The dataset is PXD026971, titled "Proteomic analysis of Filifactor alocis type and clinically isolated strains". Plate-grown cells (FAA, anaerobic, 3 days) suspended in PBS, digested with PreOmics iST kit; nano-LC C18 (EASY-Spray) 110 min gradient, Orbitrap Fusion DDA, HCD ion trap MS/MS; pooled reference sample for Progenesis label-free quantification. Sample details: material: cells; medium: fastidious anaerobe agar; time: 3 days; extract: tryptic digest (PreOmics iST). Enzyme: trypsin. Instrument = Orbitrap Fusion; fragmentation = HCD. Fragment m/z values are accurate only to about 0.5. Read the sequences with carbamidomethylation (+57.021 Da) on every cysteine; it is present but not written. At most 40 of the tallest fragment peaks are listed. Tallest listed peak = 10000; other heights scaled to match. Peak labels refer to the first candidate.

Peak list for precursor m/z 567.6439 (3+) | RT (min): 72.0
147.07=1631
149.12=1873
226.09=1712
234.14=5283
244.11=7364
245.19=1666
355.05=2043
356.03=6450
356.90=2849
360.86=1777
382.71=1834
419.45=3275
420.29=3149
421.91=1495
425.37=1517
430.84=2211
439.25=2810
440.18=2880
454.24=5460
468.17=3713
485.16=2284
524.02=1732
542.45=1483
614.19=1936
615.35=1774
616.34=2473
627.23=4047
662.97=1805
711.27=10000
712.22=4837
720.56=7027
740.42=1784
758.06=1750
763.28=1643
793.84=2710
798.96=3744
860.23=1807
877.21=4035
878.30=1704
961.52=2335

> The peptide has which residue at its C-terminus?
The residue is lysine (K).

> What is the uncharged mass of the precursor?
1699.910 Da, calculated as (m/z − 1.00728) × 3.

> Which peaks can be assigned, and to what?
147.07 y1
226.09 y2-H2O
234.14 a2
244.11 y2
356.03 y7++
425.37 b11+++
439.25 b7++
485.16 y5
614.19 y6
627.23 b5
662.97 y12++
711.27 y7
712.22 y7 isotope
720.56 y13++
740.42 b6
793.84 y14++
877.21 b7
878.30 b7 isotope
961.52 y9

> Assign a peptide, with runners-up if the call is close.
NFDLHIHIPEGAIPK
P(correct): 99%

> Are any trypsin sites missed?
No missed sites.

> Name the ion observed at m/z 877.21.
m/z 877.21 is due to b7, that is, the first 7 residues (NFDLHIH), charge 1+.

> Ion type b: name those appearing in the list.
b5, b6, b7 and b11.